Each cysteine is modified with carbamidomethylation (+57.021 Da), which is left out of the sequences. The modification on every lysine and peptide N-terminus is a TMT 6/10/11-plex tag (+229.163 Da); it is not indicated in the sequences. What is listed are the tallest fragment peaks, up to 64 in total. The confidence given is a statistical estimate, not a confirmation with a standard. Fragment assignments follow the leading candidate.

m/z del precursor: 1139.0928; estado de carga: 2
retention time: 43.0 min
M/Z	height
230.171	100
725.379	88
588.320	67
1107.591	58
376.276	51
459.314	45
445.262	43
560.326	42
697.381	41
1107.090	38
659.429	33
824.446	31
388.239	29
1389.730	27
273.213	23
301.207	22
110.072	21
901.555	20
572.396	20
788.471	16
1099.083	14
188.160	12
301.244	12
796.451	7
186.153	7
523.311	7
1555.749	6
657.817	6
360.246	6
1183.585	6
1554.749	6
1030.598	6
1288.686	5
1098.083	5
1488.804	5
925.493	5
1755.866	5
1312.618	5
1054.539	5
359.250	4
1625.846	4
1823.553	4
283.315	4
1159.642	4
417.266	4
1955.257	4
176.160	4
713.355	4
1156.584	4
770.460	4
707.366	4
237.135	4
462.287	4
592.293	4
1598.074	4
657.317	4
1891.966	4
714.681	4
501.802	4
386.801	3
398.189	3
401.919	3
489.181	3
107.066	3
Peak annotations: 376.276 y1, 523.311 y2, 301.207 b1, 388.239 b2, 445.262 b3, 588.320 b4, 725.379 b5, 824.446 b6, 925.493 b7, 1054.539 b8, 1183.585 b9, 592.293 b9(2+), 1312.618 b10, 713.355 b11(2+), 1554.749 b12, 359.250 y1-NH3, 459.314 y2-CH4SO, 572.396 y3-CH4SO, 659.429 y4-CH4SO, 788.471 y5-CH4SO, 901.555 y6-CH4SO, 1030.598 y7-CH4SO, 1159.642 y8-CH4SO, 1288.686 y9-CH4SO, 1389.730 y10-CH4SO, 1488.804 y11-CH4SO, 707.366 b5-H2O, 273.213 a1, 360.246 a2, 417.266 a3, 560.326 a4, 697.381 a5, 796.451 a6, 1107.090 precursor-CH4SO(2+), 237.135 int HV, 489.181 int TEEE, 110.072 immonium H, 230.171 tag ion, 1107.591 precursor-CH4SO(2+) M+1, 1555.749 b12 M+1
Shortlist:
1. ASGE(me)HVTEEEIESLM(ox)K (fairly high)
PTMs: methylation on E4 and oxidation on M15
Calculated mass: 2276.1612 Da
Share of listed intensity explained: 88%
Backbone bonds with an ion: 14 of 15
Taxon: Mus musculus

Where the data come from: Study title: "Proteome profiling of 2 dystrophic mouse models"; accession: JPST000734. Sample organism: Mus musculus. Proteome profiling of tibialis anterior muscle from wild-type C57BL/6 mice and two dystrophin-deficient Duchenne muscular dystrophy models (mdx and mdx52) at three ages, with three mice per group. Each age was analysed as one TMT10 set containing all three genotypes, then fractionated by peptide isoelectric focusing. Sample conditions: strain: C57BL/6 background; material: tibialis anterior muscle; health: mixed: healthy and Duchenne muscular dystrophy models; time: 16 weeks of age; multiplexed genotypes: wild type, mdx, mdx52 (3 mice each); fraction: IEF fraction 55. The digestion used trypsin. Note that the data were acquired on Q Exactive with HCD fragmentation.